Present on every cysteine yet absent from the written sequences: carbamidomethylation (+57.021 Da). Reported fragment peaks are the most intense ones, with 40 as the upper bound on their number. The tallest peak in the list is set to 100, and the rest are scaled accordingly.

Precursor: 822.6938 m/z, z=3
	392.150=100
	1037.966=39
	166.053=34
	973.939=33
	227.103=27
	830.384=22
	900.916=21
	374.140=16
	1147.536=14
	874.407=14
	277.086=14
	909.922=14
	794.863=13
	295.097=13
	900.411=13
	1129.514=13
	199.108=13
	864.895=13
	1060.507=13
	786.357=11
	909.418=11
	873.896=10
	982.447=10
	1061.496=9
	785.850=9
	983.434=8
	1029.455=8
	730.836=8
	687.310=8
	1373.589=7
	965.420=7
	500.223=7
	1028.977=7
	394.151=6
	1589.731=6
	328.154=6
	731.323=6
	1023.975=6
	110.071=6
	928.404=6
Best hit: TNFHQRFESPESQASAEQPEM[Oxidation] [99%]
Modifications: oxidation on M21 | Calculated mass: 2465.0554 Da | Precursor mass error: +1.7 ppm | Share of listed intensity explained: 87% | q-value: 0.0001 | Protein: Vacuolar protein sorting-associated protein 26A (VPS26A, O75436) | Precursor neutral mass: 2465.060 Da
Fragment ions:
	392.150=100 y3
	1037.966=39 b18²⁺
	166.053=34 y1
	973.939=33 b17²⁺
	227.103=27 PE internal
	830.384=22 b14²⁺
	900.916=21 b16-NH3²⁺
	374.140=16 y3-H2O
	1147.536=14 b9
	874.407=14 ?
	277.086=14 y2-H2O
	909.922=14 b16²⁺+i
	794.863=13 b13²⁺
	295.097=13 y2
	900.411=13 b16-H2O²⁺
	1129.514=13 b9-H2O
	199.108=13 PE-CO internal
	864.895=13 b15-H2O²⁺
	1060.507=13 b8
	786.357=11 b13-NH3²⁺
	909.418=11 b16²⁺
	873.896=10 b15²⁺
	982.447=10 ?
	1061.496=9 ?
	785.850=9 b13-H2O²⁺
	983.434=8 ?
	1029.455=8 b18-NH3²⁺
	730.836=8 b12²⁺
	687.310=8 b11²⁺
	1373.589=7 ?
	965.420=7 b17-NH3²⁺
	500.223=7 b4
	1028.977=7 b18-H2O²⁺
	394.151=6 ?
	1589.731=6 ?
	328.154=6 y3-CH4SO
	731.323=6 ?
	1023.975=6 ?
	110.071=6 immonium H
	928.404=6 ?

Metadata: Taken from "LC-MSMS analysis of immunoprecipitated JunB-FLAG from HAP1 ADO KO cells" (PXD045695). Derived from Homo sapiens. The study asks whether N-terminal cysteine proteins are acetylated by NatA or oxidised by the oxygen-sensing enzyme ADO. Here, FLAG-tagged JunB was immunoprecipitated from ADO knockout HAP1 cells treated with control siRNA or siRNA against NAA10 or NAA20, with two biological replicates each. The JunB N-terminal acetylation status was then determined by LC-MS/MS. The sample: strain: HAP1; material: cells; genotype: ADO knockout, transfected with JUNB-FLAG plasmid; health: chronic myelogenous leukemia derived cell line; treatment: non-targeting control siRNA; dose: 25 nM siRNA; medium: IMDM; extract: JUNB-FLAG immunoprecipitation (Flag-Trap), Arg-C digest. Spectra from Orbitrap Eclipse, fragmentation method HCD.